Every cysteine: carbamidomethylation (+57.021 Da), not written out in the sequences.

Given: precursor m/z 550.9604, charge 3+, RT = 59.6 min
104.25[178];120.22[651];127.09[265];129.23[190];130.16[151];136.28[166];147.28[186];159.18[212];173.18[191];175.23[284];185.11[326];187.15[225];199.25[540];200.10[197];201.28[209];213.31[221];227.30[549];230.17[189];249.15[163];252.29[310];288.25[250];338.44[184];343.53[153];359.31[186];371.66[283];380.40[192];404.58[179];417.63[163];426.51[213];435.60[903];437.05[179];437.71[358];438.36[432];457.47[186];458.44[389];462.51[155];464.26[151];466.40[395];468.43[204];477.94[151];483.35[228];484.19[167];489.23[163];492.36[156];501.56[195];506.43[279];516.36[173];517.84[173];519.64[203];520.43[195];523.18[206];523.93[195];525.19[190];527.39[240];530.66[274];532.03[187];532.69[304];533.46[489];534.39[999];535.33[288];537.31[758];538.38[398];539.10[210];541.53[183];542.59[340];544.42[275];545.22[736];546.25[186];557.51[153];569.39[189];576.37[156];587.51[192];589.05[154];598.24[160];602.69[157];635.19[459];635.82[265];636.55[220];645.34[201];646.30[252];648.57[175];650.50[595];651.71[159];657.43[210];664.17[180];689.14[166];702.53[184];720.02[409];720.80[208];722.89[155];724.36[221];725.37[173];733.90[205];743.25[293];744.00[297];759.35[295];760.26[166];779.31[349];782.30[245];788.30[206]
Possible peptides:
* QVAGTMK[Carbamyl]LELAQYR (very likely)
Modifications: carbamylation on K7; Molecular formula: C71H119N21O22S; Precursor mass error: +2.1 ppm; Matched intensity: 18%; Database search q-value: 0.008; Neutral mass: 1649.859 Da; Residues whose order the peaks leave open: Q1-M6
Labelled peaks: 175.23 y1, 380.40 b7++, 437.05 b8++, 466.40 y3, 501.56 b9++, 532.69 y8++, 537.31 y4, 545.22 precursor-H2O+++, 648.57 y10++ or b12-H2O++, 650.50 y5, 657.43 b12++, 759.35 b7, 760.26 b7 isotope, 779.31 y6

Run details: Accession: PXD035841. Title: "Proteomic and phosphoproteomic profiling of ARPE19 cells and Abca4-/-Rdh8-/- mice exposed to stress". Organisms in this study: Homo sapiens and Mus musculus. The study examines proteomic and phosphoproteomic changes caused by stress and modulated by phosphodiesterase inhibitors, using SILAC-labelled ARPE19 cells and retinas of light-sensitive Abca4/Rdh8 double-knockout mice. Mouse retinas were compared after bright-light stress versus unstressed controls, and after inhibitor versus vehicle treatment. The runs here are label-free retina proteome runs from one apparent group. Retinas lysed in urea buffer, FASP trypsin digestion, C18 desalting; TiO2 phosphopeptide enrichment for phospho runs. Nano-LC on 50 cm PepMap C18, Orbitrap Fusion Lumos, data-dependent stepped HCD, label-free quantification. The sample: genotype: Abca4-/-Rdh8-/- double knockout; material: retina. Peptides were generated by digestion with trypsin. MS instrument: Orbitrap Fusion Lumos | fragmentation: HCD. Fragment tolerance: 0.5 m/z.